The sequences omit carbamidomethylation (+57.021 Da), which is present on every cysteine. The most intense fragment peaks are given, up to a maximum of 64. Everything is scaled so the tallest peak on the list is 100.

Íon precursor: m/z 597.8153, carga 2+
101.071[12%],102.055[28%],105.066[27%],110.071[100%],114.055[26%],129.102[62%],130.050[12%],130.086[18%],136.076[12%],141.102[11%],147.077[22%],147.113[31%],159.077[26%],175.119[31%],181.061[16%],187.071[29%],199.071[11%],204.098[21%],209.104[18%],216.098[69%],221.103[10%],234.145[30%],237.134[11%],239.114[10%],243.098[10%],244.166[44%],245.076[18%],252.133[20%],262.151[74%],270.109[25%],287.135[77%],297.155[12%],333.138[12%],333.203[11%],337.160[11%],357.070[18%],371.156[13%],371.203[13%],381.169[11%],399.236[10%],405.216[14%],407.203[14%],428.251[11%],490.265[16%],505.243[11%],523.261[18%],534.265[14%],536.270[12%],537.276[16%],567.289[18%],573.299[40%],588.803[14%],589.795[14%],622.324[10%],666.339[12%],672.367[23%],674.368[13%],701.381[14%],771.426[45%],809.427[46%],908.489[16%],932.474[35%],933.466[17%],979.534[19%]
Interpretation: SQAVHVTTHSK
ID confidence: 99%
Modifications: none
Elemental formula: C50H83N17O17
Calculated mass: 1193.6153 Da
Matched intensity: 46%
Residues the ladder does not order: S1-Q2
Peaks accounted for:
101.071[12%] (imm(Q)),102.055[28%] (?),105.066[27%] (?),110.071[100%] (imm(H)),114.055[26%] (?),129.102[62%] (y1-H2O),130.050[12%] (?),130.086[18%] (y1-NH3),136.076[12%] (?),141.102[11%] (?),147.077[22%] (?),147.113[31%] (y1),159.077[26%] (?),175.119[31%] (?),181.061[16%] (?),187.071[29%] (?),199.071[11%] (b2-NH3),204.098[21%] (?),209.104[18%] (?),216.098[69%] (b2),221.103[10%] (internal TH-H2O),234.145[30%] (y2),237.134[11%] (internal VH),239.114[10%] (internal TH),243.098[10%] (?),244.166[44%] (?),245.076[18%] (?),252.133[20%] (?),262.151[74%] (?),270.109[25%] (b3-NH3),287.135[77%] (b3),297.155[12%] (?),333.138[12%] (?),333.203[11%] (?),337.160[11%] (?),357.070[18%] (?),371.156[13%] (?),371.203[13%] (y3),381.169[11%] (?),399.236[10%] (?),405.216[14%] (y7(2+)),407.203[14%] (?),428.251[11%] (?),490.265[16%] (y9(2+)),505.243[11%] (?),523.261[18%] (b5),534.265[14%] (?),536.270[12%] (?),537.276[16%] (?),567.289[18%] (?),573.299[40%] (y5),588.803[14%] (?),589.795[14%] (?),622.324[10%] (b6),666.339[12%] (?),672.367[23%] (y6),674.368[13%] (?),701.381[14%] (?),771.426[45%] (?),809.427[46%] (y7),908.489[16%] (y8),932.474[35%] (?),933.466[17%] (?),979.534[19%] (y9)

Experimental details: Derived from Homo sapiens. Sample details: run type: fraction series; strain: MHCC97H; material: cells; health: hepatocellular carcinoma; method: Q Exactive, data-dependent LC-MS/MS. Frag. method: HCD.